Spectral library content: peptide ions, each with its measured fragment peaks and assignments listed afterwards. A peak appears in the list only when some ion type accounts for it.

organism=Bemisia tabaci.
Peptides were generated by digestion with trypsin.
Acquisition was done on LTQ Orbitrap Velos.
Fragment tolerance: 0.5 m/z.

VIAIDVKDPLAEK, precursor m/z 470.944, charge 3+
(185.1,6) a2
(213.1,5) b2
(450.5,17) y8²⁺
(512.3,3) b5
(557.3,1) y5
(564.5,2) y10²⁺
(600.0,100) y11²⁺
(656.6,8) y12²⁺
Est. probability: 99%

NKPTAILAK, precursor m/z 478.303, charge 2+
(225.2,4) b2-H2O
(226.2,13) b2-NH3
(243.2,5) b2
(695.4,2) y7-H2O
(713.5,100) y7
(714.4,27) y7 M+1
(738.4,1) b7
(809.4,2) b8
Est. probability: 90%

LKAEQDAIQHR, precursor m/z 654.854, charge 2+
(242.3,9) b2
(440.4,49) y3
(441.4,10) y3 M+1
(498.6,7) y8²⁺
(525.4,8) y9-H2O²⁺
(534.4,97) y9²⁺
(553.3,37) y4
(554.3,9) y4 M+1
(570.3,14) b5
(598.4,61) y10²⁺
(624.4,84) y5
(625.4,21) y5 M+1
(645.7,70) p-H2O²⁺
(685.4,38) b6
(686.3,10) b6 M+1
(739.3,53) y6
(740.3,17) y6 M+1
(756.3,11) b7
(850.4,7) y7-NH3
(867.4,63) y7
(868.4,23) y7 M+1
(869.5,26) b8
(870.4,8) b8 M+1
(996.3,38) y8
(1067.3,100) y9
(1068.4,41) y9 M+1
(1134.4,23) b10
(1135.4,13) b10 M+1
Est. probability: 99%

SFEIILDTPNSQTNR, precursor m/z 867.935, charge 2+
(449.4,6) a4
(459.3,14) y8²⁺ or b4-H2O
(477.3,41) b4
(478.4,6) b4 M+1
(562.3,8) a5
(572.2,17) b5-H2O
(590.3,40) b5
(605.3,6) y5
(685.3,17) b6-H2O
(703.4,41) b6
(704.4,5) b6 M+1
(751.0,7) y13²⁺
(799.3,8) y7-NH3
(816.4,91) y7
(817.4,9) y7 M+1
(818.4,27) b7
(819.4,7) b7 M+1
(858.8,26) p-H2O²⁺
(901.4,14) b8-H2O
(917.4,67) y8
(918.4,16) y8 M+1
(919.4,49) b8
(920.5,11) b8 M+1
(1032.3,100) y9
(1033.3,20) y9 M+1
(1145.4,79) y10
(1146.3,16) y10 M+1
(1240.5,8) y11-H2O
(1258.4,24) y11
(1259.5,6) y11 M+1
(1345.5,10) b12
(1346.4,6) b12 M+1
Est. probability: 99%